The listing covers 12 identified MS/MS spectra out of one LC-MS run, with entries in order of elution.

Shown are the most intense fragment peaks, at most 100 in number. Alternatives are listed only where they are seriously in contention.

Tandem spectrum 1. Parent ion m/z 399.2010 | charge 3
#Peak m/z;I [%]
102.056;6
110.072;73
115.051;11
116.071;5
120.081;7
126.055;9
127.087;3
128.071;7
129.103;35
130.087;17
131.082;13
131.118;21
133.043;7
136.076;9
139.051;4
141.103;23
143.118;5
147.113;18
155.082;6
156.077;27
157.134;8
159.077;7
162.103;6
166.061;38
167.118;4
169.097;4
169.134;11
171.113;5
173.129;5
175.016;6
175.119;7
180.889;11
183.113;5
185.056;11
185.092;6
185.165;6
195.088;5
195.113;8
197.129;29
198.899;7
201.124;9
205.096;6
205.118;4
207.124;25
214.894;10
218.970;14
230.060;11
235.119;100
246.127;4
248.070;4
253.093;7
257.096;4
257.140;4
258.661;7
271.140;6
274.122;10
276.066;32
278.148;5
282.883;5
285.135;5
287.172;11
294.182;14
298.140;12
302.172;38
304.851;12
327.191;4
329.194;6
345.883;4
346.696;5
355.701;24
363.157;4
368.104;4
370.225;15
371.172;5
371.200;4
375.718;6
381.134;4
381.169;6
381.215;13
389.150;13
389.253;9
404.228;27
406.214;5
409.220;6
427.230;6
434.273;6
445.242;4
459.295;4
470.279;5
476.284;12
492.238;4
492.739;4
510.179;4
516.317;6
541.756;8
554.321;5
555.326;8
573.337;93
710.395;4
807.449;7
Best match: LC[+57.0215]DPHPSK[+114.0429]K - 0.99
Precursor mass error: -0.3 ppm
Share of listed intensity explained: 33%
Protein's organism: Homo sapiens
Neutral mass: 1194.581 Da
Residues whose order the peaks leave open: none
Fragment ions:
147.113 y1
389.253 y2
476.284 y3
573.337 y4
287.172 y4^2
710.395 y5
355.701 y5^2
807.449 y6
404.228 y6^2
541.756 y8^2
274.122 b2
389.150 b3
129.103 y1-H2O
130.087 y1-NH3
555.326 y4-H2O
346.696 y5-H2O^2
246.127 a2
409.220 int PSK[+114.0429]-H2O
427.230 int PSK[+114.0429]
510.179 int C[+57.0215]DPH
110.072 imm H
133.043 imm C(cam)

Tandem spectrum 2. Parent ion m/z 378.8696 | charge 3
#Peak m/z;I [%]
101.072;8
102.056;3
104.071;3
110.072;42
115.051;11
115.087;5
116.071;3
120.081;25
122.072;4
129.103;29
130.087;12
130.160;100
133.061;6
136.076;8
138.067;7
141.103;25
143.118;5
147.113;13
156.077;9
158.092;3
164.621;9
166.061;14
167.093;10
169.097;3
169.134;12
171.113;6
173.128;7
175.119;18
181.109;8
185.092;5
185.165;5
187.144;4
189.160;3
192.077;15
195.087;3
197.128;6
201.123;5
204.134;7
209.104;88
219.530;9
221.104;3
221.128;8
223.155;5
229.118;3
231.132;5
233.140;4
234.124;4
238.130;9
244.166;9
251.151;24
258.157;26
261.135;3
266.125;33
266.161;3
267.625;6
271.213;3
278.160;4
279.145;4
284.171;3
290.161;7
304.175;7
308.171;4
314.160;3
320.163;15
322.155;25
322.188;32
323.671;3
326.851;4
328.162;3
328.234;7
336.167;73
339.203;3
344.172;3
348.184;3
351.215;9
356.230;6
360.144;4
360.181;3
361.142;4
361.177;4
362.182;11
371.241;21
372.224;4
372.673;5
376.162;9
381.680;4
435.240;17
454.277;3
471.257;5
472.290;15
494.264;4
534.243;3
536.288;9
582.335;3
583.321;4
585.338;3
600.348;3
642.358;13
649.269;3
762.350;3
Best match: K[+114.0429]LDQTIM[+15.9949]R - 0.90
Precursor mass error: +0.6 ppm
Share of listed intensity explained: 16%
Neutral mass: 1133.587 Da
Residues whose order the peaks leave open: K1-L2
Fragment ions:
175.119 y1
322.155 y2
435.240 y3
536.288 y4
356.230 b2
471.257 b3
158.092 y1-NH3
258.157 y2-CH4SO
371.241 y3-CH4SO
472.290 y4-CH4SO
600.348 y5-CH4SO
323.671 y5-H2O^2
762.350 y6-NH3
381.680 y6-NH3^2
339.203 b2-NH3
328.234 a2
101.072 imm Q

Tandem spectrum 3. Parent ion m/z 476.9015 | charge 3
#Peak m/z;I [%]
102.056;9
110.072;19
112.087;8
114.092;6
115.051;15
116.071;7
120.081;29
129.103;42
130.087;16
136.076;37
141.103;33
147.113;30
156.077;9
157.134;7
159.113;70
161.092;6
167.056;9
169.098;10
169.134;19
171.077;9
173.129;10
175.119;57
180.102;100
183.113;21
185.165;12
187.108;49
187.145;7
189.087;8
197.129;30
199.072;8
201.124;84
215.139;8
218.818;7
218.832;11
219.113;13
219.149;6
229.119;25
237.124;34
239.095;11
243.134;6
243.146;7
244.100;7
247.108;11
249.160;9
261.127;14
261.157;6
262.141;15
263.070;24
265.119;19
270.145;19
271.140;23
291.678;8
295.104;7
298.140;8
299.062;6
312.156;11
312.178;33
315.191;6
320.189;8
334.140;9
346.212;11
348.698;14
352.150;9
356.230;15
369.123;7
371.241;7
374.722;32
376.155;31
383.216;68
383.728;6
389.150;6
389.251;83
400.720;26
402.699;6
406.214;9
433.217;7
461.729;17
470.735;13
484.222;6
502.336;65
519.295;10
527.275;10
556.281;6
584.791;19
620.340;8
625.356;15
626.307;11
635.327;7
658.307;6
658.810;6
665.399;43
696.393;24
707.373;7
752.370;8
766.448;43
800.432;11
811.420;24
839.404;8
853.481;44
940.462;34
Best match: LM[+15.9949]DIEDAK[+114.0429]AHR - 0.99
Precursor mass error: -0.0 ppm
Share of listed intensity explained: 25%
Protein's organism: Homo sapiens
Neutral mass: 1427.683 Da
Residues whose order the peaks leave open: none
Fragment ions:
175.119 y1
312.178 y2
383.216 y3
625.356 y4
696.393 y5
348.698 y5^2
811.420 y6
406.214 y6^2
940.462 y7
470.735 y7^2
527.275 y8^2
584.791 y9^2
658.307 y10^2
261.127 b2
376.155 b3
461.729 y7-H2O^2
626.307 y10-CH4SO^2
197.129 b2-CH4SO
312.156 b3-CH4SO
102.056 imm E
110.072 imm H
112.087 imm R-NH3
658.810 y10^2 isotope

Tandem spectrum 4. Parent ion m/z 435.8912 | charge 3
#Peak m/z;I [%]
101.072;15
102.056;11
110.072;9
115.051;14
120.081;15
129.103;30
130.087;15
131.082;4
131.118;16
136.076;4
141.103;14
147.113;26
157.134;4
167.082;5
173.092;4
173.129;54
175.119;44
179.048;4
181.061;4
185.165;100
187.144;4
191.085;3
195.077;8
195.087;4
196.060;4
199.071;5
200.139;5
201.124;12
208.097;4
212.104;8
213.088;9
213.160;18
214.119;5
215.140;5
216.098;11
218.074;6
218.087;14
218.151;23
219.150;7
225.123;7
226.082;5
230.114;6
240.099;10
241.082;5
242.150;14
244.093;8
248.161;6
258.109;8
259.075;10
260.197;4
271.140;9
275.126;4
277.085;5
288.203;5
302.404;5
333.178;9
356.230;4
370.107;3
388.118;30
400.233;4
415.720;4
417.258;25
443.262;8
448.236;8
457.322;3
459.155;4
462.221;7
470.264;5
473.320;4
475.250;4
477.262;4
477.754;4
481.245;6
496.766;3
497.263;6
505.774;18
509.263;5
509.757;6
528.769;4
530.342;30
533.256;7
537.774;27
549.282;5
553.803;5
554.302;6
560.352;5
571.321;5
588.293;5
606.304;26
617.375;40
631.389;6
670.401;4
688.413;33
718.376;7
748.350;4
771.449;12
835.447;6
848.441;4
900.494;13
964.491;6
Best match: NELTK[+114.0429]GTC[+57.0215]LR - 0.90
Precursor mass error: +0.8 ppm
Share of listed intensity explained: 13%
Protein's organism: Homo sapiens
Neutral mass: 1304.652 Da
Residues whose order the peaks leave open: N1-E2
Fragment ions:
175.119 y1
288.203 y2
448.236 y3
549.282 y4
606.304 y5
848.441 y6
475.250 y7^2
244.093 b2
588.293 y5-H2O
415.720 y6-H2O^2
226.082 b2-H2O
216.098 a2
102.056 imm E

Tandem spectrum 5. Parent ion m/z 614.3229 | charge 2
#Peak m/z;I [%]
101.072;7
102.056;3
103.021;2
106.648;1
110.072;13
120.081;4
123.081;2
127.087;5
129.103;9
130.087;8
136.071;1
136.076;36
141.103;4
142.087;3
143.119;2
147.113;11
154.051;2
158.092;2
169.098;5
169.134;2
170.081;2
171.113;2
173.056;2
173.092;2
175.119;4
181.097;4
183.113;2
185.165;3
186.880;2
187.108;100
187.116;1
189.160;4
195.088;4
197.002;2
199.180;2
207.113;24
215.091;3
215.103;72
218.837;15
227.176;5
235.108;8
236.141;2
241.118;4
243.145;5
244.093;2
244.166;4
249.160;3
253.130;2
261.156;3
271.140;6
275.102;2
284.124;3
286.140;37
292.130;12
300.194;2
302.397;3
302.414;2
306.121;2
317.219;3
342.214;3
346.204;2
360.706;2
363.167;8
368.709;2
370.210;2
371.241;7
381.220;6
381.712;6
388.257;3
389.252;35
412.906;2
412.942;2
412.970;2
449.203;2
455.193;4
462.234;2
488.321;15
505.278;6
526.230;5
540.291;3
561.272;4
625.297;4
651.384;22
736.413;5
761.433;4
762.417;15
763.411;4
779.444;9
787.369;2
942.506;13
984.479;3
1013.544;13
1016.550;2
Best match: DVAYQYVK[+114.0429]K - 0.99
Precursor mass error: +1.4 ppm
Share of listed intensity explained: 70%
Protein's organism: Homo sapiens
Neutral mass: 1226.631 Da
Residues whose order the peaks leave open: D1-V2
Fragment ions:
147.113 y1
389.252 y2
488.321 y3
651.384 y4
779.444 y5
942.506 y6
1013.544 y7
215.103 b2
286.140 b3
449.203 b4
129.103 y1-H2O
130.087 y1-NH3
371.241 y2-H2O
762.417 y5-NH3
381.712 y5-NH3^2
187.108 a2
143.119 int VA-CO
171.113 int VA
207.113 int AY-CO
235.108 int AY
292.130 int YQ
342.214 int VK[+114.0429]
363.167 int AYQ
455.193 int YQY
462.234 int VAYQ
505.278 int YVK[+114.0429]
526.230 int AYQY
101.072 imm Q
136.076 imm Y

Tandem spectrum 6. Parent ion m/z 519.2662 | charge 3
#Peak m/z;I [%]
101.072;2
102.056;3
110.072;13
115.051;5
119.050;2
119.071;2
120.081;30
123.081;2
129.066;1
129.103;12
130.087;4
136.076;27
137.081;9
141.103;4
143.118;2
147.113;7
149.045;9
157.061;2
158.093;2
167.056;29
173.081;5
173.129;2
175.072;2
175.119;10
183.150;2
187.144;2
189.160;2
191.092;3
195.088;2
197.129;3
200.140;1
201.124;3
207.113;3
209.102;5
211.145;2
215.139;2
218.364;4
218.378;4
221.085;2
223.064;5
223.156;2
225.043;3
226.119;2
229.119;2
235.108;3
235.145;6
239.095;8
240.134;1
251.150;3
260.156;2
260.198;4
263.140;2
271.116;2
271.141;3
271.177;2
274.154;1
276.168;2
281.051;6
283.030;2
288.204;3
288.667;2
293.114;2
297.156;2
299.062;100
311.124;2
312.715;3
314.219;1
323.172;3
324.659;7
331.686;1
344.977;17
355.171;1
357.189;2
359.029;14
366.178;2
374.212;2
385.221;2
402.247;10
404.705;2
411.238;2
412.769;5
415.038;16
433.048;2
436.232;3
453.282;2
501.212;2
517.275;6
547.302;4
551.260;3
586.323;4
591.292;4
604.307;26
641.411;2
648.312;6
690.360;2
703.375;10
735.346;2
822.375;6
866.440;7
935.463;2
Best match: FSNK[+114.0429]VYVSDNIR - 0.99
Precursor mass error: -1.5 ppm
Share of listed intensity explained: 26%
Protein's organism: Homo sapiens
Neutral mass: 1554.777 Da
Residues whose order the peaks leave open: F1-S2, N3-K4
Fragment ions:
175.119 y1
288.204 y2
402.247 y3
517.275 y4
604.307 y5
703.375 y6
866.440 y7
235.108 b2
591.292 b4
690.360 b5
158.093 y1-NH3
271.177 y2-NH3
385.221 y3-NH3
935.463 b7-NH3
207.113 a2
120.081 imm F
136.076 imm Y

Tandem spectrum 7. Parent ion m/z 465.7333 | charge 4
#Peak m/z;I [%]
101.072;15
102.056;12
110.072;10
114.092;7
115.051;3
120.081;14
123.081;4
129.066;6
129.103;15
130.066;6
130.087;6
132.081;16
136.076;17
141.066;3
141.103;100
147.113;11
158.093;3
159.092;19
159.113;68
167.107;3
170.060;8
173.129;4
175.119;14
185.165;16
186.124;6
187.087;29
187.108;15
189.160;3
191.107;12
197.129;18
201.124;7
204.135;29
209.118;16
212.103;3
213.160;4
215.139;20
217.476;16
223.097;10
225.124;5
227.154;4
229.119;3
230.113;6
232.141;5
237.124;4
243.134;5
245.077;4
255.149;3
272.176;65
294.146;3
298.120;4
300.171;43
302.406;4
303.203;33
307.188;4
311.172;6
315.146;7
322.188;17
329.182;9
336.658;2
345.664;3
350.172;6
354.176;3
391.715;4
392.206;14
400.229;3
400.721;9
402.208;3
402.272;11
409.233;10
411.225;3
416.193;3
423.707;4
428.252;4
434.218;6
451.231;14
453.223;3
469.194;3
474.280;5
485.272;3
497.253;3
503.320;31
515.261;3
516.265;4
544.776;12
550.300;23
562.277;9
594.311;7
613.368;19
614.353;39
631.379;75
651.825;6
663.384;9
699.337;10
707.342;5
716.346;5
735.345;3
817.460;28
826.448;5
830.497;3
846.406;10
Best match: SVELEDVK[+114.0429]FHQC[+57.0215]VR - 0.99
Precursor mass error: +2.4 ppm
Share of listed intensity explained: 19%
Neutral mass: 1858.904 Da
Residues whose order the peaks leave open: S1-V2, E3-L4, C12-V13
Fragment ions:
175.119 y1
434.218 y3
562.277 y4
699.337 y5
350.172 y5^2
846.406 y6
423.707 y6^2
544.776 y7^2
594.311 y8^2
651.825 y9^2
716.346 y10^2
187.108 b2
158.093 y1-NH3
707.342 y10-H2O^2
411.225 b4-H2O
159.113 a2
101.072 imm Q
102.056 imm E
110.072 imm H
120.081 imm F
Likely also present: LWQTVVGK (2+), giving y1 147.113, y2 204.135, b2 300.171, y3 303.203, y4 402.272, y5 503.320, y6 631.379, y7 817.460

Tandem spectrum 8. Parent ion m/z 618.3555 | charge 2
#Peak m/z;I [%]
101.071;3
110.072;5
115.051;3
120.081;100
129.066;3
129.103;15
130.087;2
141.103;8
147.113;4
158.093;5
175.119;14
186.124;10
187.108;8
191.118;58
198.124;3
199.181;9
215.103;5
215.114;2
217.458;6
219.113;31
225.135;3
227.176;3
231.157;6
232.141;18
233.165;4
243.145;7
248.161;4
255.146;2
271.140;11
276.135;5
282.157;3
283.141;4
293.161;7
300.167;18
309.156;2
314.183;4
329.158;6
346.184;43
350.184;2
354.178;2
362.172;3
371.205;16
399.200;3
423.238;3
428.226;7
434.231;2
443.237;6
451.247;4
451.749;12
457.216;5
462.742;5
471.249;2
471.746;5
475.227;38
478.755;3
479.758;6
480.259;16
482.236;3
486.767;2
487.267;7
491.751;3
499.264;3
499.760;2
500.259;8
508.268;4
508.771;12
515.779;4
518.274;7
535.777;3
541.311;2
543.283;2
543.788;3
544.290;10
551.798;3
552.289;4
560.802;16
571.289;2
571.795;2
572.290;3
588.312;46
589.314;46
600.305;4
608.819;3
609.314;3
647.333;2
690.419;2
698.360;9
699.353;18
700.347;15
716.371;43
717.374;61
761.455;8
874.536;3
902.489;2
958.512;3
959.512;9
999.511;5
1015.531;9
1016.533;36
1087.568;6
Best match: DVFIAVK[+114.0429]TTK - 0.90
Precursor mass error: +3.5 ppm
Share of listed intensity explained: 15%
Protein's organism: Homo sapiens
Neutral mass: 1234.696 Da
Residues whose order the peaks leave open: D1-V2, V6-T8
Fragment ions:
147.113 y1
248.161 y2
690.419 y5
761.455 y6
874.536 y7
215.103 b2
362.172 b3
129.103 y1-H2O
130.087 y1-NH3
187.108 a2
120.081 imm F

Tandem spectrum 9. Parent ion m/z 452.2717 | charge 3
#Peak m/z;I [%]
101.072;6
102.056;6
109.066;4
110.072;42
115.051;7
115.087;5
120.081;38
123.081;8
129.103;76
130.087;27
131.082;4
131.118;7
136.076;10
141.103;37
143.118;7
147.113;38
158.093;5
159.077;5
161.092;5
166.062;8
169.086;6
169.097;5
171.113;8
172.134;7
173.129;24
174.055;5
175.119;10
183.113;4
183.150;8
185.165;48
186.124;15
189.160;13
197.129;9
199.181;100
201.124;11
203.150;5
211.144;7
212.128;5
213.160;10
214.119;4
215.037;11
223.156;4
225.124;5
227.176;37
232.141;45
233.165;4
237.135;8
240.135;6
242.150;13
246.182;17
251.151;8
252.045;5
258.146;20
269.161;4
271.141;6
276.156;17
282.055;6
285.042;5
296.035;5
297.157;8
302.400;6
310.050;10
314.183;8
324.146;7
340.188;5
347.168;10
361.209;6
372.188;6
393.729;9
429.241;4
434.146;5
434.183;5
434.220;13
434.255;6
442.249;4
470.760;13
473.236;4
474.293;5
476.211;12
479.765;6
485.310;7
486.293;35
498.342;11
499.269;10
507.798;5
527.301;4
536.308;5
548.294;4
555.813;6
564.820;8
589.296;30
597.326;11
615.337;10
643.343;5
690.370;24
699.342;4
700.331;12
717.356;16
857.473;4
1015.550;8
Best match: LLLGTK[+114.0429]EPLEK - 0.99
Precursor mass error: +4.8 ppm
Share of listed intensity explained: 36%
Protein's organism: Homo sapiens
Neutral mass: 1353.793 Da
Residues whose order the peaks leave open: P8-L9
Fragment ions:
147.113 y1
276.156 y2
486.293 y4
615.337 y5
857.473 y6
429.241 y6^2
479.765 y7^2
1015.550 y8
564.820 y9^2
227.176 b2
129.103 y1-H2O
130.087 y1-NH3
258.146 y2-H2O
597.326 y5-H2O
470.760 y7-H2O^2
499.269 y8-H2O^2
555.813 y9-H2O^2
199.181 a2
340.188 int EPL
473.236 int TK[+114.0429]E
102.056 imm E

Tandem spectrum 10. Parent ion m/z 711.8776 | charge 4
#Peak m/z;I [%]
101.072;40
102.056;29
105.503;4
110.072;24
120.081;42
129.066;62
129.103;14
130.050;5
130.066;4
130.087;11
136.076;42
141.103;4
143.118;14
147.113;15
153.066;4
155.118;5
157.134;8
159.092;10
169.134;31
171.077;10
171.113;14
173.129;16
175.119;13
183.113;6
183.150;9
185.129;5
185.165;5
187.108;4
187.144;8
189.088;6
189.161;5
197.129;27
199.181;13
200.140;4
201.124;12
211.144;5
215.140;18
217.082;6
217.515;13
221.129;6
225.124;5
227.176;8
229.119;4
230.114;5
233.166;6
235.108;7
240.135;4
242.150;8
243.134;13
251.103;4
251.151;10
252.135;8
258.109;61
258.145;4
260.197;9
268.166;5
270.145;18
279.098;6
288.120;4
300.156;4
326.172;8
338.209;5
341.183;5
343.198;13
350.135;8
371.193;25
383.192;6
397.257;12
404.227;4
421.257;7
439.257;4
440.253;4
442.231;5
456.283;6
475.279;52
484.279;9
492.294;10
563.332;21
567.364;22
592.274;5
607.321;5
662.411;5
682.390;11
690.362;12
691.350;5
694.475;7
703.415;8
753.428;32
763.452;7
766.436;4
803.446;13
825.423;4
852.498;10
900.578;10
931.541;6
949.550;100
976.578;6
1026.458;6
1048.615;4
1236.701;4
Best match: GAEILADTFK[+114.0429]DYAVSTVPVADGLHLK - 0.99
Precursor mass error: +3.8 ppm
Share of listed intensity explained: 75%
Protein's organism: Homo sapiens
Neutral mass: 2843.481 Da
Residues whose order the peaks leave open: G1-A2, A6-V14, S15-T16, G22-L23
Fragment ions:
147.113 y1
260.197 y2
397.257 y3
567.364 y5
682.390 y6
753.428 y7
852.498 y8
949.550 y9
475.279 y9^2
1048.615 y10
1236.701 y12
129.066 b2
258.109 b3
371.193 b4
484.279 b5
129.103 y1-H2O
130.087 y1-NH3
931.541 y9-H2O
101.072 a2
230.114 a3
343.198 a4
456.283 a5
143.118 int AV-CO
157.134 int LA-CO
169.134 int VP-CO
171.077 int ST-H2O
171.113 int AV
173.129 int TV-CO
183.113 int TV-H2O
185.129 int LA
187.108 int VS
189.088 int ST
197.129 int VP
199.181 int IL-CO
201.124 int TV
215.140 int EI-CO
217.082 int DT
225.124 int EI-H2O
227.176 int IL
235.108 int YA
240.135 int AVS-H2O
243.134 int EI
251.103 int DY-CO
251.151 int LH
258.145 int AVS
268.166 int PVA
279.098 int DY
288.120 int ADT
300.156 int LAD
350.135 int DYA
383.192 int PVAD
421.257 int GLHL
592.274 int K[+114.0429]DYA
102.056 imm E
110.072 imm H
120.081 imm F
136.076 imm Y

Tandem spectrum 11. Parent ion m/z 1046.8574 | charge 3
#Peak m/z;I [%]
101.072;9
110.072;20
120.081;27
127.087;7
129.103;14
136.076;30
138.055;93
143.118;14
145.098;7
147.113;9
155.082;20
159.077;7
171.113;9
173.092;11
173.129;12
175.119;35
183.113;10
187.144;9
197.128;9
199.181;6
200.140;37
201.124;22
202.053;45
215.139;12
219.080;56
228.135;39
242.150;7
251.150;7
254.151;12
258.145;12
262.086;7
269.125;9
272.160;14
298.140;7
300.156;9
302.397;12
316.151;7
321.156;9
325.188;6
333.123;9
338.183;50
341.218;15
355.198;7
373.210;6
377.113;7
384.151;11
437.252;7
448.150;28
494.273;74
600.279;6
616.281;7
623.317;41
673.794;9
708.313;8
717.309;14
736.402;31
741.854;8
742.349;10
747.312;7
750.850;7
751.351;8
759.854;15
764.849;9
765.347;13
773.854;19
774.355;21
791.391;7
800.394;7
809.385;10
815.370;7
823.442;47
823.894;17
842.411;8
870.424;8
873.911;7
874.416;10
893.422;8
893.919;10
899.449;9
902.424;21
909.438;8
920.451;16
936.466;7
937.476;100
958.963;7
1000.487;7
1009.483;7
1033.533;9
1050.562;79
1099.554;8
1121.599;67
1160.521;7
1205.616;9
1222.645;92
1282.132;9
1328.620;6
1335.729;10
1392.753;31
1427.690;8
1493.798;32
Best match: AM[+15.9949]NDGK[+114.0429]YHLADSLVTGITALNSIEGVYR - 0.99
Precursor mass error: +1.7 ppm
Share of listed intensity explained: 74%
Protein's organism: Homo sapiens
Neutral mass: 3137.550 Da
Residues whose order the peaks leave open: A1-M2, G5-K6, Y7-L9, N21-S22
Fragment ions:
175.119 y1
338.183 y2
437.252 y3
494.273 y4
623.317 y5
736.402 y6
937.476 y8
1050.562 y9
1121.599 y10
1222.645 y11
1335.729 y12
1392.753 y13
1493.798 y14
219.080 b2
333.123 b3
448.150 b4
747.312 b6
1160.521 b9
616.281 b10^2
673.794 b11^2
717.309 b12^2
773.854 b13^2
873.911 b15^2
902.424 b16^2
958.963 b17^2
1009.483 b18^2
321.156 y2-NH3
920.451 y8-NH3
1033.533 y9-NH3
1205.616 y11-NH3
155.082 b2-CH4SO
269.125 b3-CH4SO
384.151 b4-CH4SO
708.313 b12-H2O^2
764.849 b13-H2O^2
765.347 b13-NH3^2
893.422 b16-H2O^2
1000.487 b18-H2O^2
143.118 int GI-CO
145.098 int TA-CO
159.077 int TG
171.113 int GI
173.092 int TA
173.129 int SL-CO
183.113 int SL-H2O
187.144 int IT-CO
197.128 int IT-H2O
200.140 int LN-CO
201.124 int SL
215.139 int IT
228.135 int LN
251.150 int HL
254.151 int TGI-H2O
258.145 int VTG
262.086 int M[+15.9949]N
272.160 int TGI
298.140 int DSL-H2O
300.156 int LAD
316.151 int DSL
373.210 int TGIT
377.113 int M[+15.9949]ND
110.072 imm H
136.076 imm Y
774.355 b13^2 isotope
874.416 b15^2 isotope
893.919 b16-H2O^2 isotope

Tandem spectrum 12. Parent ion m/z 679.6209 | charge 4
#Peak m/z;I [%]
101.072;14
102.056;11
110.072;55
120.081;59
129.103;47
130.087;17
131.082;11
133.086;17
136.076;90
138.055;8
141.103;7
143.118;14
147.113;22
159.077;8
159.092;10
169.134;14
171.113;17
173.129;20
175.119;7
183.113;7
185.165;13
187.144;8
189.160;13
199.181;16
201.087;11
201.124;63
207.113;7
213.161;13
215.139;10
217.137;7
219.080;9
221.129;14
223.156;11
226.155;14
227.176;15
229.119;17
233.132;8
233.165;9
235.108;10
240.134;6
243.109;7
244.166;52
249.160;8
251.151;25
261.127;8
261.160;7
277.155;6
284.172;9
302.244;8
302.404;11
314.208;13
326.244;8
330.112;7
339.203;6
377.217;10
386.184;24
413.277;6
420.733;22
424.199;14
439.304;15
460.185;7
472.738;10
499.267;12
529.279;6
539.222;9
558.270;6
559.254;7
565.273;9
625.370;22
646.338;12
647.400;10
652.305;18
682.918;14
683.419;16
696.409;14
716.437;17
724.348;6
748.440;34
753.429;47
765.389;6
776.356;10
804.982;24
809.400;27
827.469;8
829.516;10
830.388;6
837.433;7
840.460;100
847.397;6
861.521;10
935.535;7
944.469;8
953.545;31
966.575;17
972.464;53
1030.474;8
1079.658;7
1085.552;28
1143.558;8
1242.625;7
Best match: QNSFVAEAM[+15.9949]LLMATILHLGKSSLPK - 0.99
Precursor mass error: +1.7 ppm
Share of listed intensity explained: 30%
Protein's organism: Homo sapiens
Neutral mass: 2714.454 Da
Residues whose order the peaks leave open: Q1-N2, S3-E7, T14-I15, G19-L23
Fragment ions:
147.113 y1
244.166 y2
716.437 y7
829.516 y8
966.575 y9
1079.658 y10
647.400 y12^2
682.918 y13^2
748.440 y14^2
804.982 y15^2
861.521 y16^2
243.109 b2
776.356 b7
847.397 b8
129.103 y1-H2O
130.087 y1-NH3
226.155 y2-H2O
460.185 b4-NH3
558.270 b5-H2O
559.254 b5-NH3
101.072 a1
102.056 imm E
110.072 imm H
120.081 imm F
683.419 y13^2 isotope

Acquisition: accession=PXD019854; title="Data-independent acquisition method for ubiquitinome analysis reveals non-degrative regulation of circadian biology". The sample originates from Homo sapiens. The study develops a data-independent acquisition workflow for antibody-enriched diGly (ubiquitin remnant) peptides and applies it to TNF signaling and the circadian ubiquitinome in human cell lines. Proteolytic enzyme: trypsin. Fragmentation: HCD; instrument: Q Exactive.